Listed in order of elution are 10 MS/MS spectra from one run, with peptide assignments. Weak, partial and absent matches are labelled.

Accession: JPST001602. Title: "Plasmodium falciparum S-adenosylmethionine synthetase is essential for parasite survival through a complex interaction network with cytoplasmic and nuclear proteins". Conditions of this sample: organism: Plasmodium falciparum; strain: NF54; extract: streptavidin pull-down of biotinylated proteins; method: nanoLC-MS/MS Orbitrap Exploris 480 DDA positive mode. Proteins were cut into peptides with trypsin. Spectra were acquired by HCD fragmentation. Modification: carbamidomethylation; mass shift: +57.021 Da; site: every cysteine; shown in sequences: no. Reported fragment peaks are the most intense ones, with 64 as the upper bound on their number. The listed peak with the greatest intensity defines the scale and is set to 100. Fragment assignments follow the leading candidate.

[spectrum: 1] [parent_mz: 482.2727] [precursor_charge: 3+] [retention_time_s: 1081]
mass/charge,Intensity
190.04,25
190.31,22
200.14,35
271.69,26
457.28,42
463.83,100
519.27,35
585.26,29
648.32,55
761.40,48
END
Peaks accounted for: 519.27 is y4, 648.32 is y5 +E, 761.40 is y6 +I, 457.28 is b4
Putative IDs:
1. KINTINIEDKEK | fairly high, 90%

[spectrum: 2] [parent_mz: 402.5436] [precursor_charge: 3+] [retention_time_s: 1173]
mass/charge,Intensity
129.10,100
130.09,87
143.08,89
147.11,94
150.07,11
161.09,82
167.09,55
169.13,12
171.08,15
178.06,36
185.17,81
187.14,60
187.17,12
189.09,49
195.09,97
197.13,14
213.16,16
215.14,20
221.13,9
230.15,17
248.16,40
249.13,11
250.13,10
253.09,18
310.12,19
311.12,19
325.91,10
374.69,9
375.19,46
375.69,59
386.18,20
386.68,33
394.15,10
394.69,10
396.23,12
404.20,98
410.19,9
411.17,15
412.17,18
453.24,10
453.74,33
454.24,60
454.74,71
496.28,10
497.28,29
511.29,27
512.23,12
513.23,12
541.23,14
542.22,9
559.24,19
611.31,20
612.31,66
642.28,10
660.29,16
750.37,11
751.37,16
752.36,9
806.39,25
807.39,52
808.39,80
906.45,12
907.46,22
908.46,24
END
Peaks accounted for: no assignments
Putative IDs: not identified

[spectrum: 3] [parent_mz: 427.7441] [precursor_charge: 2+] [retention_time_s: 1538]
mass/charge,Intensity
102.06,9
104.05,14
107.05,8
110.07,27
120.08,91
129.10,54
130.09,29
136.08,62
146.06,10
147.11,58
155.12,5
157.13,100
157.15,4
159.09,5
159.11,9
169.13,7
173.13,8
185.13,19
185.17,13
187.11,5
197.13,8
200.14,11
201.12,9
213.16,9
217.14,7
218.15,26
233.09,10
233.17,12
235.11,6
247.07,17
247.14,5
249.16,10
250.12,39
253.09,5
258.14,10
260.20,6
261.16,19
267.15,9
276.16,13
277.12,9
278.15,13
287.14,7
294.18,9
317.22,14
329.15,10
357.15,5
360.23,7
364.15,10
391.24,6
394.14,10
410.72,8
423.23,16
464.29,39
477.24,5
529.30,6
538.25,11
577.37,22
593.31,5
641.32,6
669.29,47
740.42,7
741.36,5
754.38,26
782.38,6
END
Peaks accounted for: 147.11 is y1 +K, 218.15 is y2 +A, 317.22 is y3 +V, 464.29 is y4 +F, 577.37 is y5 +I, 129.10 is y1-H2O, 130.09 is y1-NH3, 200.14 is y2-H2O, 201.12 is y2-NH3, 250.12 is a2, 360.23 is IFV internal, 120.08 is F immonium, 136.08 is Y immonium
Putative IDs:
1. NYIFVAK | high, 98%
Likely co-fragmented peptide: ALMDFEK, 2+, precursor 427.21. Ions: 185.13 is b2, 276.16 is y2, 423.23 is y3, 538.25 is y4, 669.29 is y5, 782.38 is y6

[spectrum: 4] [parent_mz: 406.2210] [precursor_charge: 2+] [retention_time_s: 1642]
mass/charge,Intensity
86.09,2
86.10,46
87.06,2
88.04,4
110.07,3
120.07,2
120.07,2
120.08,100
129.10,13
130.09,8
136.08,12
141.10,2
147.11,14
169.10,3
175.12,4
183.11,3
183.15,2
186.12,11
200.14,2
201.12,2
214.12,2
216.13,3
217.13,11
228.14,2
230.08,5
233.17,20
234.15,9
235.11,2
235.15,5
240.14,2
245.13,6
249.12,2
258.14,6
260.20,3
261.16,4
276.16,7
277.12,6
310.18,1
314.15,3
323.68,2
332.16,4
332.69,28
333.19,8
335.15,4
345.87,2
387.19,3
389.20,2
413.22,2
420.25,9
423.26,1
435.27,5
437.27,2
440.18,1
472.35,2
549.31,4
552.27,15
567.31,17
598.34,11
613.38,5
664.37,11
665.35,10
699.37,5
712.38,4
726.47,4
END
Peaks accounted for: 147.11 is y1 +K, 234.15 is y2 +S, 420.25 is y4 +SV, 567.31 is y5 +F, 664.37 is y6 +P, 332.69 is y6 2+, 245.13 is b2 +FP, 129.10 is y1-H2O, 130.09 is y1-NH3, 216.13 is y2-H2O, 323.68 is y6-H2O 2+, 217.13 is a2, 314.15 is PFS-H2O internal, 332.16 is PFS internal, 120.08 is F immonium
Putative IDs:
1. FPFSVSK | fairly high, 85%
2. none of these | very low, 15%

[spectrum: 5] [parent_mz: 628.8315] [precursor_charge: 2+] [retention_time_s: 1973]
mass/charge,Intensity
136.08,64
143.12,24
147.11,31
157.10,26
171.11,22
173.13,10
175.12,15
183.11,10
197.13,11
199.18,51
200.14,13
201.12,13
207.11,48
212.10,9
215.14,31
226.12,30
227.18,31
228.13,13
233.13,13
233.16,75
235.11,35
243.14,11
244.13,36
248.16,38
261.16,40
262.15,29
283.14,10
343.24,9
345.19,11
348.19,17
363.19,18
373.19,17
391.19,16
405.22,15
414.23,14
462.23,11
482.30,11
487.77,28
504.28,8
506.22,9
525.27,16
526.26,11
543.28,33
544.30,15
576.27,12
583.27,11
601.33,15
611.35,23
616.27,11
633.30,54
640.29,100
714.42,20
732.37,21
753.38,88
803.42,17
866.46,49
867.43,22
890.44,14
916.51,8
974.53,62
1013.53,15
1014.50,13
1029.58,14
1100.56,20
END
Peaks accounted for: 175.12 is y1 +R, 262.15 is y2 +S, 391.19 is y3 +E, 504.28 is y4 +I, 1100.56 is y9, 753.38 is b6, 866.46 is b7 +I, 373.19 is y3-H2O
Putative IDs:
1. RVNM(ox)VHIESR | low, 55%
2. none of these | low, 45%

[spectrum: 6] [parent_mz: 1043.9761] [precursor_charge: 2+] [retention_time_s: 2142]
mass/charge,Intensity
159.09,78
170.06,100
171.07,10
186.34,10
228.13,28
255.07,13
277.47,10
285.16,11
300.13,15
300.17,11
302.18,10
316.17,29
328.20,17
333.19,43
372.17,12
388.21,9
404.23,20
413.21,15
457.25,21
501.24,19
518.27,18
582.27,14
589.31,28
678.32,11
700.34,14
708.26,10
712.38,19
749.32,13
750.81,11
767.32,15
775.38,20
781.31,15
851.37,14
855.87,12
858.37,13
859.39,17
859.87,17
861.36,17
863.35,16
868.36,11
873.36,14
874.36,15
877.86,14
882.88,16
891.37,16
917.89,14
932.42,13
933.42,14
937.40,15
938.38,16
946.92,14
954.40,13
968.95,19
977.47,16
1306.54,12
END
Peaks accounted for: no assignments
Putative IDs: unknown

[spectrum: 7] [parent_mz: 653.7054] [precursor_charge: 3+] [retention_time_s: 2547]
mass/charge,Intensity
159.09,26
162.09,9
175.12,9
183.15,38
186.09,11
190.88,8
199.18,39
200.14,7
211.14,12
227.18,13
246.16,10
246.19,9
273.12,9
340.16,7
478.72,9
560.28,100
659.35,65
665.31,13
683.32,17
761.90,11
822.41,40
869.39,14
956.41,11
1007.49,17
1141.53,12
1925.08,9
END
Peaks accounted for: no assignments
Putative IDs: no peptide assigned

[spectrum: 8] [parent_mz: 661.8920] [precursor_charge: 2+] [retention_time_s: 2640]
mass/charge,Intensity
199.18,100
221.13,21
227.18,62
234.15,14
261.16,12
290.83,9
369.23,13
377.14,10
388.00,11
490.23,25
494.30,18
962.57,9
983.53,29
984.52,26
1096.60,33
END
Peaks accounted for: 234.15 is y2 +SK, 494.30 is y4 +FL, 983.53 is y8, 1096.60 is y9 +I, 227.18 is b2 +IL, 199.18 is a2, 261.16 is FL internal, 377.14 is NDF internal, 490.23 is INDF internal
Putative IDs:
1. ILINDFLFLSK | fairly high, 90%

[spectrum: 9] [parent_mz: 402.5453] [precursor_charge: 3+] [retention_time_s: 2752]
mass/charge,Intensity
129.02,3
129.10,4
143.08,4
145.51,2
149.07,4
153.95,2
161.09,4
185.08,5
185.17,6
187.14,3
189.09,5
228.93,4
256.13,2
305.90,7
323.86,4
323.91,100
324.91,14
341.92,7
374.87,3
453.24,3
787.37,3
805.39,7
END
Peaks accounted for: no assignments
Putative IDs: unknown

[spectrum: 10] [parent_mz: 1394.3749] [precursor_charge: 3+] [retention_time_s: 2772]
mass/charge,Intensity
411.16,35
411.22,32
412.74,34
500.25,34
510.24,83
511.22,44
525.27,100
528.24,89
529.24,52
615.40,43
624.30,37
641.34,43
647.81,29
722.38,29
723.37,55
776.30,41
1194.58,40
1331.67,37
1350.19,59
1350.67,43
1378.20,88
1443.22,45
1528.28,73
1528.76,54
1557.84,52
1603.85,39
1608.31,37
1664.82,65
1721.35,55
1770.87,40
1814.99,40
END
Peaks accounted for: no assignments
Putative IDs: unknown